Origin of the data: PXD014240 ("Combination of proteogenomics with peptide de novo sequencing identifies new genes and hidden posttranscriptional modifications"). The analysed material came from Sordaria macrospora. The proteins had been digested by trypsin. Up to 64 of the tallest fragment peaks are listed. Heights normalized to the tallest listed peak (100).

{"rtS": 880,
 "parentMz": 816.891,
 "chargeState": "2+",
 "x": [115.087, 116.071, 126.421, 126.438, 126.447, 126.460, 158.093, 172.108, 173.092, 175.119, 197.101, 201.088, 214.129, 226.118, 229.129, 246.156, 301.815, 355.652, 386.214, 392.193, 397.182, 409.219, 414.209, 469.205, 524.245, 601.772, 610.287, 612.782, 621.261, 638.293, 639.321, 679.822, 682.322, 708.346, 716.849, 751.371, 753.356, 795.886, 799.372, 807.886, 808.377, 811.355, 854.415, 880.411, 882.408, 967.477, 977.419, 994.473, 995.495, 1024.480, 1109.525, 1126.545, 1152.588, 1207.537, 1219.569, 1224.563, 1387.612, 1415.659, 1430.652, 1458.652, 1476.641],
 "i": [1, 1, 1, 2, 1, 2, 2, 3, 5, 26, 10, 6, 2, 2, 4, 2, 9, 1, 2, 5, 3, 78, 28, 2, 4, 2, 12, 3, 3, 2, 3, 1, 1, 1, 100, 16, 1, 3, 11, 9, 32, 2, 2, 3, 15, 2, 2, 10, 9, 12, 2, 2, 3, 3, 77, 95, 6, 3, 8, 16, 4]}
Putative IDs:
1. AEGRPQNEINDYAR - almost certain
Modifications: none
Molecular formula: C67H105N23O25
Explained intensity: 88%
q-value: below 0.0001
Protein's organism: Sordaria macrospora
Order not shown by the fragments: A1-E2, G3-R4, P5-Q6
Peak labels: 175.119 = y1 | 246.156 = y2 | 409.219 = y3 | 524.245 = y4 | 638.293 = y5 | 751.371 = y6 | 880.411 = y7 | 994.473 = y8 | 1219.569 = y10 | 610.287 = y10^2 | 716.849 = y12^2 | 201.088 = b2 | 414.209 = b4 | 639.321 = b6 | 753.356 = b7 | 882.408 = b8 | 995.495 = b9 | 1109.525 = b10 | 1224.563 = b11 | 612.782 = b11^2 | 1387.612 = b12 | 1458.652 = b13 | 158.093 = y1-NH3 | 229.129 = y2-NH3 | 392.193 = y3-NH3 | 621.261 = y5-NH3 | 977.419 = y8-NH3 | 601.772 = y10-NH3^2 | 679.822 = y11-NH3^2 | 1415.659 = y12-NH3 | 708.346 = y12-NH3^2 | 397.182 = b4-NH3 | 1207.537 = b11-NH3 | 173.092 = a2 | 386.214 = a4 | 854.415 = a8 | 807.886 = precursor-H2O^2 | 808.377 = precursor-NH3^2 | 214.129 = GR internal | 226.118 = PQ internal | 469.205 = PQNE internal